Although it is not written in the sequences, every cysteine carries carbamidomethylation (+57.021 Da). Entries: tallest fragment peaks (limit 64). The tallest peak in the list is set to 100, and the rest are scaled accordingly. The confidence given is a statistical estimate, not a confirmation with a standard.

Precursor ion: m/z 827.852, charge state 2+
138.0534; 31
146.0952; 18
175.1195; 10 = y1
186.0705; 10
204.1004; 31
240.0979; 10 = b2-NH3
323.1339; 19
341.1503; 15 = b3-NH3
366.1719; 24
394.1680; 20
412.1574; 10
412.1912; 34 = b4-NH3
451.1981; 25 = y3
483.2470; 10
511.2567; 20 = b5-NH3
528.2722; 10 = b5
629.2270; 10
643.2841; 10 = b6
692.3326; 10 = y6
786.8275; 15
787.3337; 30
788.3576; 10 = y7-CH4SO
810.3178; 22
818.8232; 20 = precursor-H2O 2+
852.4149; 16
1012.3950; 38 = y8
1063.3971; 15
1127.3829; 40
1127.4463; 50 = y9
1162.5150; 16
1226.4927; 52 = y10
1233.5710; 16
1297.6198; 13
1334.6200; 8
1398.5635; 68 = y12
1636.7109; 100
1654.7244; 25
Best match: QQTAVDCCAAVM[Oxidation]ER
Confidence: 0.99
Modified residues: oxidation on M12; Molecular formula: C63H107N21O25S3; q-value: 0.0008; Species: Opisthorchis viverrini; Neutral mass: 1653.689 Da; Order not fixed by the main ion series: T3-A4, A9-V11, M12-E13

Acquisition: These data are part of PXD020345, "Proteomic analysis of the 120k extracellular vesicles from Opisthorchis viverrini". Sample: Opisthorchis viverrini. Vesicles from adult fluke culture medium purified by ultracentrifugation and an iodixanol gradient; trypsin shaving, sonication cargo release, Triton/SDS membrane solubilisation; in-gel digestion (5 slices); Eksigent nanoLC C18, TripleTOF 6600, positive mode, information-dependent acquisition. Conditions of this sample: material: 120k extracellular vesicles from adult worm excretory/secretory products; medium: RPMI 1640 with 1% glucose; extract: intravesicular cargo proteins (sonication release); fraction: gel slice 5. The peptides result from digestion with trypsin. The spectra were recorded on TripleTOF 6600.